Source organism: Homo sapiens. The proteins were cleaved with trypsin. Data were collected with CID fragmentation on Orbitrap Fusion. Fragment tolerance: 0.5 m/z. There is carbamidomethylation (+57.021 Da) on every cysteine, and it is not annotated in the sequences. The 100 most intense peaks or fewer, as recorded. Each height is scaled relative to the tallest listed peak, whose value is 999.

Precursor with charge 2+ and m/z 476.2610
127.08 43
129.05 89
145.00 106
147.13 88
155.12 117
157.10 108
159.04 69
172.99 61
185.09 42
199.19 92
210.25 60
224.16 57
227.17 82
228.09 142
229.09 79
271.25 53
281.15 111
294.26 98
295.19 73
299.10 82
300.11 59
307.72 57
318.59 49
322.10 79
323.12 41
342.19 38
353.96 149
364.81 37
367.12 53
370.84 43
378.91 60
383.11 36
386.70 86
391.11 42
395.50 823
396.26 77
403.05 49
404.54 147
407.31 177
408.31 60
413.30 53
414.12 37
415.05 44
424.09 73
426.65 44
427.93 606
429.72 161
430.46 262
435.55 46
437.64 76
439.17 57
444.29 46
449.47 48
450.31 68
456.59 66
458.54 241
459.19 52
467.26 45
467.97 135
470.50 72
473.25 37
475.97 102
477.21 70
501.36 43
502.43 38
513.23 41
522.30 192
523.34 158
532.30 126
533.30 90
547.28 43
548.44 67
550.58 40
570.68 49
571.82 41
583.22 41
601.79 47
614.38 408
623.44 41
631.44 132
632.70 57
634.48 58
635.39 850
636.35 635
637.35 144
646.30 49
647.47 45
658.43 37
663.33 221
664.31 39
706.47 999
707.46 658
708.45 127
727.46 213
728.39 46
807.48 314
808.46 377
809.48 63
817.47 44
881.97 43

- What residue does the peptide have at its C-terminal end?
  Lysine, K.

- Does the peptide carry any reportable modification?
  No modifications to list.

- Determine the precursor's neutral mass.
  Taking the proton mass 1.00728 off the m/z and then multiplying by 2 gives 950.507 Da.

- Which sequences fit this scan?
  * GSTALDLFK	0.99

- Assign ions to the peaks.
  y6 at 706.47 | y5 at 635.39 | y7 at 807.48 | y4 at 522.30 | y3 at 407.31 | y6++ at 353.96 | y7++ at 404.54 | b3-H2O at 228.09 | b2 at 145.00 | y2 at 294.26 | y1-H2O at 129.05 | y1 at 147.13 | b4-H2O at 299.10 | y3 13C at 408.31 | b2-H2O at 127.08 | b7 at 658.43

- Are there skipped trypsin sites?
  No site was missed.

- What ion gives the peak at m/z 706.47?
  Ion y6 is the peak at m/z 706.47: the last 6 residues (ALDLFK), charge 1+.

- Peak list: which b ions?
  b2 and b7.

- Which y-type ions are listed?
  y1, y2, y3, y4, y5, y6 and y7.